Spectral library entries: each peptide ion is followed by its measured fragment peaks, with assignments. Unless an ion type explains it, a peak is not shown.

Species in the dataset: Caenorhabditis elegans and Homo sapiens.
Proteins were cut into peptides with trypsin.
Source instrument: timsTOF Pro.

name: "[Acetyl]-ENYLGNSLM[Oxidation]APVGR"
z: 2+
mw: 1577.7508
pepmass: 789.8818
mz: [232.142,268.095,286.105,428.262,431.156,449.167,499.296,534.259,544.239,562.249,619.268,646.332,716.282,733.315,759.417,780.868,781.370,802.332,820.344,846.450,896.493,915.414,953.521,960.488,1000.485,1017.510,1062.450,1080.464,1113.569,1130.597,1151.504,1390.664,1407.698,1578.752]
rel: [6,6,16,50,23,81,37,3,11,15,5,25,4,6,26,7,12,13,11,44,3,13,11,18,12,100,6,5,4,55,4,4,10,42]
ann: ["y_2+","b_2-H2O+","b_2+","y_4+","b_3-H2O+","b_3+","y_5+","a_4+","b_4-H2O+","b_4+","b_5+","y_6+","b_6-NH3+","b_6+","y_7+","precursor-H2O++","precursor-NH3++","b_7-H2O+","b_7+","y_8+","y_9-CH4SO+","b_8-H2O+","y_10-CH4SO+","y_9+","y_10-NH3+","y_10+","b_9-H2O+","b_9+","y_11-NH3+","y_11+","b_10+","y_13-NH3+","y_13+","precursor+"]
Chance of being right: 0.85